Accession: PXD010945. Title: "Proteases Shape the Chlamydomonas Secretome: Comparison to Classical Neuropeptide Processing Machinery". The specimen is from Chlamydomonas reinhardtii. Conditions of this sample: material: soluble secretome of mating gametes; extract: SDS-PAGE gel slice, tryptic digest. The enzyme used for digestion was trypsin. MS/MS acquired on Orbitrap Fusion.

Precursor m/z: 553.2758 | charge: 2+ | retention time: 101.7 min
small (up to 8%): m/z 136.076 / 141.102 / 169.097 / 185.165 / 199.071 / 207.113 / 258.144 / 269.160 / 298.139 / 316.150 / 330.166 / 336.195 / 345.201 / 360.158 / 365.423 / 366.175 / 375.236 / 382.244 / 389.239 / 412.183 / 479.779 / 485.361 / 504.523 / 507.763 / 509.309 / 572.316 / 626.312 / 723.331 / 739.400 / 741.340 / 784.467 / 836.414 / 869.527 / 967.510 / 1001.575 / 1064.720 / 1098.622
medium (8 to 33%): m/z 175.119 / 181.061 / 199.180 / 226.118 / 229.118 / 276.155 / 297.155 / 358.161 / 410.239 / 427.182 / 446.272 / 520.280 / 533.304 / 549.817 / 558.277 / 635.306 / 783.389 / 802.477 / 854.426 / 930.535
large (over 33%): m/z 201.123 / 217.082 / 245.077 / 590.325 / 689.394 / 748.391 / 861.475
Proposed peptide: DELLDMLEK
Confidence: 99%
Other contenders: none found
Formula: C47H80N10O18S; Monoisotopic mass: 1104.5373 Da; Precursor mass error: -0.2 ppm; Explained intensity: 31%; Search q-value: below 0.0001; From protein: ornithine carbamoyltransferase (CHLRE_12g489700v5, A8ILJ9); Position in protein: 70-78; Species: Chlamydomonas reinhardtii; Neutral mass: 1104.537 Da; Order taken from the database: D1-E2, E8-K9
Explained peaks: 276.155: y2; 389.239: y3; 520.280: y4; 635.306: y5; 748.391: y6; 861.475: y7; 245.077: b2; 358.161: b3; 258.144: y2-H2O; 217.082: a2; 330.166: a3; 360.158: int. LDM